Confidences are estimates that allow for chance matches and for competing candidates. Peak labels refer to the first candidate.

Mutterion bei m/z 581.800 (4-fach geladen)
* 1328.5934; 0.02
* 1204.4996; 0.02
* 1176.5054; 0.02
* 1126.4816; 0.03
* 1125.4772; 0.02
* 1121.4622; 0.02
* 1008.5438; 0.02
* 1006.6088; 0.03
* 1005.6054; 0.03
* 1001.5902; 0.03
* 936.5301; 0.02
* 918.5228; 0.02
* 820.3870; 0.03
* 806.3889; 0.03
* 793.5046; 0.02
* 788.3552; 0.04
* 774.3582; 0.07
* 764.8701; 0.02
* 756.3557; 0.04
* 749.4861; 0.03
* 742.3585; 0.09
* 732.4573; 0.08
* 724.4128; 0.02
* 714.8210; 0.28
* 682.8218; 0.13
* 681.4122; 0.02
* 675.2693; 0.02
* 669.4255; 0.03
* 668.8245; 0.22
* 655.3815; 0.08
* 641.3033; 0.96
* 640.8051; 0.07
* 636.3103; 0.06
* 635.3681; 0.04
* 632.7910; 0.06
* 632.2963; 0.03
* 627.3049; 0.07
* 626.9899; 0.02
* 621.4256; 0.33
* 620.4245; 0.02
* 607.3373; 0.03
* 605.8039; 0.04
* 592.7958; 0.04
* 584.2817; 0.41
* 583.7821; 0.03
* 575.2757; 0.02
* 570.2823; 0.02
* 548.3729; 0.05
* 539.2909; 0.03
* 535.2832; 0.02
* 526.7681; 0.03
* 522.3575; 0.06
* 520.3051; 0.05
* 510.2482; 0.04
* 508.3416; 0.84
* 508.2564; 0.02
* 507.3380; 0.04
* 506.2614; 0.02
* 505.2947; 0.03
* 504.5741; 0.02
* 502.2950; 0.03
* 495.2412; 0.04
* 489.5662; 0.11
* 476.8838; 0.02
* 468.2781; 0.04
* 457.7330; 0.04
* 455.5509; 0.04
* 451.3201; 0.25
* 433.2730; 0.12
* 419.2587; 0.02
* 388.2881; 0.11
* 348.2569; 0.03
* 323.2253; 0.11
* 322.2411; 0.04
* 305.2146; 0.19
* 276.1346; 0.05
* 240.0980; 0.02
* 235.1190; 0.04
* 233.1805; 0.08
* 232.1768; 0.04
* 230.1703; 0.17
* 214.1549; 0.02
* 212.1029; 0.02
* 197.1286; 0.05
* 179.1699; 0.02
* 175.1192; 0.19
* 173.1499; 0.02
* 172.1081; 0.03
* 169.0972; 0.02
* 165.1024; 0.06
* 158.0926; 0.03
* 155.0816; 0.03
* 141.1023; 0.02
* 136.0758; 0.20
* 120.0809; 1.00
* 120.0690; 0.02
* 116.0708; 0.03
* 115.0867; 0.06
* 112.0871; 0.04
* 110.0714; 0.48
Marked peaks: y(1) 451.32; y(2) 508.34; y(3) 621.43; y(4) 749.49; b(1) 433.27; b(2) 520.31; b(3) 607.34; b(7)++ 526.77; b(8)++ 584.28; b(9)++ 641.30; b(10)++ 714.82; b(11)++ 788.36; y(4)-NH3 732.46; b(2)-H2O 502.30; b(8)-H2O++ 575.28; b(9)-H2O++ 632.30; b(9)-NH3++ 632.79; internal-FQ 276.13; imm. R-NH3 112.09; imm. F 120.08; intact tag 305.21
Best candidate: [+304.2071]-QSSSSRDDNM[+15.9949]FQIGK[+304.2071] [confident, 99%]
Matched intensity: 54%
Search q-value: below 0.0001
Source protein: Activated RNA polymerase II transcriptional coactivator p15 (SUB1, P53999)
Position in protein: 54-68
Organism: Homo sapiens
Residues whose order the peaks leave open: S4-D7

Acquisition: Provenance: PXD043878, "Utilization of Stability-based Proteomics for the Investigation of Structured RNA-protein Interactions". The specimen is from Homo sapiens. Sample conditions: strain: LNCaP; material: nuclear lysate. The protease used was trypsin. Spectra were acquired by HCD fragmentation; the instrument was Orbitrap Exploris 480.